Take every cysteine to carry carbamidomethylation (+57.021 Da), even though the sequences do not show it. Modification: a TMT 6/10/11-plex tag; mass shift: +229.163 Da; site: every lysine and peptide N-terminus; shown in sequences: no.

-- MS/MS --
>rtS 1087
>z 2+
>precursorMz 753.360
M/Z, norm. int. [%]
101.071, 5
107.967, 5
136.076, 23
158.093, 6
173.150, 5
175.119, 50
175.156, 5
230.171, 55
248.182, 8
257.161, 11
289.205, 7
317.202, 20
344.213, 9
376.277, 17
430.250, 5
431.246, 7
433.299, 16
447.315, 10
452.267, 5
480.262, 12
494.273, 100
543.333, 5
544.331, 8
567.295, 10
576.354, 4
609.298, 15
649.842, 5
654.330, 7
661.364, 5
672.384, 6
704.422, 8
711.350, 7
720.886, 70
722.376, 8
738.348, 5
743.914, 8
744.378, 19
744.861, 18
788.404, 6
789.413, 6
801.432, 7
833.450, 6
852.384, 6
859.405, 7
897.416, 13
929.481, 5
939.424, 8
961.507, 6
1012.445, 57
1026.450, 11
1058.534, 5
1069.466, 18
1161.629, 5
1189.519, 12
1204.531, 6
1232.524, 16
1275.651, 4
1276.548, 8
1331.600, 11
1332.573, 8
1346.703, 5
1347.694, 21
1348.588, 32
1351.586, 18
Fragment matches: 136.076: imm(Y), 158.093: y1-NH3+, 175.119: y1+, 230.171: intact tag, 257.161: y2-NH3+, 289.205: a1+, 317.202: b1+, 452.267: a2+, 480.262: b2+, 494.273: y4+, 567.295: b3+, 609.298: y5+, 654.330: b4+, 711.350: b5+, 738.348: y6+, 852.384: y8+, 897.416: b7+, 939.424: y9+, 1012.445: b8+, 1026.450: y10+, 1069.466: b9+, 1189.519: y11+, 1204.531: a10+, 1232.524: b10+, 1331.600: b11+
ID: SYSSGGEDGYVR
Chance of being right: 0.99
Modified residues: only the fixed ones; Calculated mass: 1504.6997 Da; Share of listed intensity explained: 55%; From protein: Eukaryotic translation initiation factor 3 subunit I (Eif3i, B0BNA7); Position in protein: 299-310; Protein's organism: Rattus norvegicus; Neutral mass: 1504.705 Da
Likely co-fragmented peptide: NSLQEQEAK [z=2] - 376.277: y1+, 431.246: b2+, 447.315: y2+, 544.331: b3+, 576.354: y3+, 672.384: b4+, 801.432: b5+, 1058.534: b7+, 1161.629: y8+

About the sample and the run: The sample was prepared from Rattus norvegicus. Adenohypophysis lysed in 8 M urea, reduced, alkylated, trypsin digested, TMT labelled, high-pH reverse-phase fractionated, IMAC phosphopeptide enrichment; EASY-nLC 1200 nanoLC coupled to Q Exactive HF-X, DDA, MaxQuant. The digestion used trypsin. The experiment used HCD for fragmentation.